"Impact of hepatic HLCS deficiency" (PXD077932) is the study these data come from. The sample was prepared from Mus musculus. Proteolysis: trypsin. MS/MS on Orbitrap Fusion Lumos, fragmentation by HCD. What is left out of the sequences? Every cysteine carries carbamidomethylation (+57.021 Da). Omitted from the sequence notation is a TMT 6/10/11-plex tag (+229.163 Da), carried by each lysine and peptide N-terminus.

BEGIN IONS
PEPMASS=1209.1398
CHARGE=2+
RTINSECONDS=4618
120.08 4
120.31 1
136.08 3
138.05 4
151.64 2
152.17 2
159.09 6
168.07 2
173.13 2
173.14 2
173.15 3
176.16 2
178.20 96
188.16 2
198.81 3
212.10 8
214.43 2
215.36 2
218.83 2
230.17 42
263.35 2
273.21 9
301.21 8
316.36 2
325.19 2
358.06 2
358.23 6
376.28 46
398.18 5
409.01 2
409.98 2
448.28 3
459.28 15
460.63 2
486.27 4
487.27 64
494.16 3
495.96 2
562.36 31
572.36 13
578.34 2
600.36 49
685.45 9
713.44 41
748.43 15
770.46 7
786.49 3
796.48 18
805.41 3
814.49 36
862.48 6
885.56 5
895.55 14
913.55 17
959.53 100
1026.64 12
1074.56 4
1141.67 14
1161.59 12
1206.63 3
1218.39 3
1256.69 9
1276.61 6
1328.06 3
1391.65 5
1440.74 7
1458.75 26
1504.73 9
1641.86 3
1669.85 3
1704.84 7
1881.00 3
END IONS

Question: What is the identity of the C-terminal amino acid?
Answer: Residue: lysine (K).

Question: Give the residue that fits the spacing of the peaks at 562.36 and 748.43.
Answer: gap=186.07; residue=tryptophan (W); residue mass=186.08

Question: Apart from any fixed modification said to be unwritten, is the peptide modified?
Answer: Negative.

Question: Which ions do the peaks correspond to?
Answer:
- 376.28: y1 +K
- 562.36: y2 +W
- 748.43: y3 +W
- 862.48: y4 +N
- 959.53: y5 +P
- 1074.56: y6 +D
- 1161.59: y7 +S
- 1276.61: y8 +D
- 1391.65: y9 +D
- 1504.73: y10 +L
- 1704.84: y12 +TV
- 301.21: b1 +A
- 358.23: b2 +G
- 487.27: b3 +E
- 600.36: b4 +I
- 713.44: b5 +I
- 814.49: b6 +T
- 913.55: b7 +V
- 1026.64: b8 +L
- 1141.67: b9 +D
- 1256.69: b10 +D
- 1458.75: b12 +SD
- 1669.85: b14 +PN
- 796.48: b6-H2O
- 895.55: b7-H2O
- 1440.74: b12-H2O
- 273.21: a1
- 459.28: a3
- 572.36: a4
- 685.45: a5
- 786.49: a6
- 885.56: a7
- 1641.86: a14
- 212.10: internal PN
- 398.18: internal PNW
- 159.09: W immonium
- 230.17: intact tag

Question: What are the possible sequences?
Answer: AGEIITVLDDSDPNWWK, probability 99%

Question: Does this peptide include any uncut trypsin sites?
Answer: Missed cleavages: none.

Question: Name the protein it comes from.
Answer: Signal transducing adapter molecule 1 (Stam, P70297), residues 233 to 249.